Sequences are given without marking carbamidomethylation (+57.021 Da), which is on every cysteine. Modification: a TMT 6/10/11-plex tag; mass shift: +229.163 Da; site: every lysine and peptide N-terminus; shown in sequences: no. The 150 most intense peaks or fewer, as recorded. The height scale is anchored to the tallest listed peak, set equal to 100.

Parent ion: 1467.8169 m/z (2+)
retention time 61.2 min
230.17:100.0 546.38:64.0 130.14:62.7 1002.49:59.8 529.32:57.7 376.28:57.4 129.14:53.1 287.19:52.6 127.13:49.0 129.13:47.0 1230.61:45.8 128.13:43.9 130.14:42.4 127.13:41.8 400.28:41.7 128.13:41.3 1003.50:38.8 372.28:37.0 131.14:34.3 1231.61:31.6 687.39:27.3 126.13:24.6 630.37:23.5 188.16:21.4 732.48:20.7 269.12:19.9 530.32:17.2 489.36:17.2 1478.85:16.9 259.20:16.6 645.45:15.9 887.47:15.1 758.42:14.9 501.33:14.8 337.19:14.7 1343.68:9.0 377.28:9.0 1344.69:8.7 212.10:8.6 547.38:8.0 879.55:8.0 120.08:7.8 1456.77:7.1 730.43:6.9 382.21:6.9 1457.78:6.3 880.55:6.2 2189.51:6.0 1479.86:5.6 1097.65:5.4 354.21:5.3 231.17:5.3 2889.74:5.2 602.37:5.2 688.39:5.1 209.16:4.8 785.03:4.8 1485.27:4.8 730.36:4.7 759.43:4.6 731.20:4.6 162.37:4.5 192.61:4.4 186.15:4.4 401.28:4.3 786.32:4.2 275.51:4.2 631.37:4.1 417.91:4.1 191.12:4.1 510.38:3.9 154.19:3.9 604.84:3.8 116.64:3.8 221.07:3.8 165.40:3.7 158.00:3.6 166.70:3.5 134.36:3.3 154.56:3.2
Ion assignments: 120.08 F immonium, 126.13 reporter ion, 127.13 reporter ion, 127.13 reporter ion, 128.13 reporter ion, 128.13 reporter ion, 129.13 reporter ion, 129.14 reporter ion, 130.14 reporter ion, 130.14 reporter ion, 131.14 reporter ion, 212.10 internal-PN, 230.17 intact tag, 231.17 intact tag isotope, 259.20 a1, 269.12 internal-PNG, 287.19 b1, 372.28 a2, 376.28 y1, 377.28 y1 isotope, 382.21 internal-LPNG, 400.28 b2, 401.28 b2 isotope, 489.36 y2, 501.33 a3, 529.32 b3, 530.32 b3 isotope, 546.38 y3, 547.38 y3 isotope, 602.37 a4, 630.37 b4, 631.37 b4 isotope, 645.45 y4, 687.39 b5, 688.39 b5 isotope, 730.43 a6, 732.48 y5, 758.42 b6, 759.43 b6 isotope, 879.55 y6, 880.55 y6 isotope, 887.47 b7, 1002.49 b8, 1003.50 b8 isotope, 1097.65 y8, 1230.61 b10, 1231.61 b10 isotope, 1343.68 b11, 1344.69 b11 isotope, 1456.77 b12, 1457.78 b12 isotope, 1478.85 y12, 1479.86 y12 isotope
Sequence: GIETGAEDIDILPNGLAFFSVGLK
Conf.: confident
Modified residues: only the fixed ones
Chemical formula: C129[13C]8H218N28[15N]2O40
Calculated mass: 2933.6156 Da
Error: +1.3 ppm
Intensity explained: 91%
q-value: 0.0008

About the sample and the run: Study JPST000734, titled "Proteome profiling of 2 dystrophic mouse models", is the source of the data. Sample species: Mus musculus. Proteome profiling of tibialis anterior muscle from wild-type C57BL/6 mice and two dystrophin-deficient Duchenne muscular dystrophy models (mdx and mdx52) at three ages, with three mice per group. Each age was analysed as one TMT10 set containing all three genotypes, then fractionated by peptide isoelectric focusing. Sample details: strain: C57BL/6 background; material: tibialis anterior muscle; health: mixed: healthy and Duchenne muscular dystrophy models; time: 80 weeks of age; multiplexed genotypes: wild type, mdx, mdx52 (3 mice each); fraction: IEF fraction 16. The proteins were cleaved with trypsin. Data were collected with HCD fragmentation on Q Exactive.